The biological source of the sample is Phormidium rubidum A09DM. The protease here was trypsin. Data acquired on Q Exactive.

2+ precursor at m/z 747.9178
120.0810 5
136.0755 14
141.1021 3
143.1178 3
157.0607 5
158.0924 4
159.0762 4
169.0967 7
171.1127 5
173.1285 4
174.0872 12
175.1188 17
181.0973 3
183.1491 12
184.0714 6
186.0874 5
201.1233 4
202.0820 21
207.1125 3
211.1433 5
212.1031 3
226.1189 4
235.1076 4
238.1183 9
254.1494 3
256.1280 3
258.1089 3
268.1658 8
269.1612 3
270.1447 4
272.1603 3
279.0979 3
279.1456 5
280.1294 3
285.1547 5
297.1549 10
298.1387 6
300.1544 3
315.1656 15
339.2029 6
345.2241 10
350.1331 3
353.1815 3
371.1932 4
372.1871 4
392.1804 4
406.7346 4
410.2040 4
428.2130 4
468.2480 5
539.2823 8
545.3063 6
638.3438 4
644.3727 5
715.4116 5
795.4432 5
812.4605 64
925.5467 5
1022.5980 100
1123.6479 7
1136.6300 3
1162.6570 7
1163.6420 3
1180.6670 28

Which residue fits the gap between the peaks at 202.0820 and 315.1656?
The step is 113.0836; leucine or isoleucine (L/I) has residue mass 113.0841 and matches it.

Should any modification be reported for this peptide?
No, none.

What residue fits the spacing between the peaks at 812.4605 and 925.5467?
The interval measures 113.0862 and matches leucine or isoleucine (L/I), residue mass 113.0841.

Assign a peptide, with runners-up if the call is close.
NSLGTPIPAVAEAVR
Probability: 99%

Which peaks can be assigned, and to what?
y1 at 175.1188, y3 at 345.2241, y5 at 545.3063, y6 at 644.3727, y7 at 715.4116, y8 at 812.4605, y8^2 at 406.7346, y9 at 925.5467, y10 at 1022.5980, y11 at 1123.6479, y12 at 1180.6670, b2 at 202.0820, b3 at 315.1656, b4 at 372.1871, y1-NH3 at 158.0924, y12-H2O at 1162.6570, y12-NH3 at 1163.6420, b2-H2O at 184.0714, b3-H2O at 297.1549, b3-NH3 at 298.1387, a2 at 174.0872, internal PA-CO at 141.1021, internal LG-CO at 143.1178, internal GT at 159.0762, internal PA at 169.0967, internal LG at 171.1127, internal SL-CO at 173.1285, internal PI-CO at 183.1491, internal SL at 201.1233, internal PI at 211.1433, internal GTP-H2O at 238.1183, internal LGT-H2O at 254.1494, internal GTP at 256.1280, internal PAV at 268.1658, internal LGT at 272.1603, internal VAE at 300.1544, internal PAVA at 339.2029, internal AVAE at 371.1932, internal PAVAE at 468.2480, internal PAVAEA at 539.2823

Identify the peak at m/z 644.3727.
The peak at m/z 644.3727 belongs to y6, i.e. the last 6 residues (VAEAVR), charge 1+.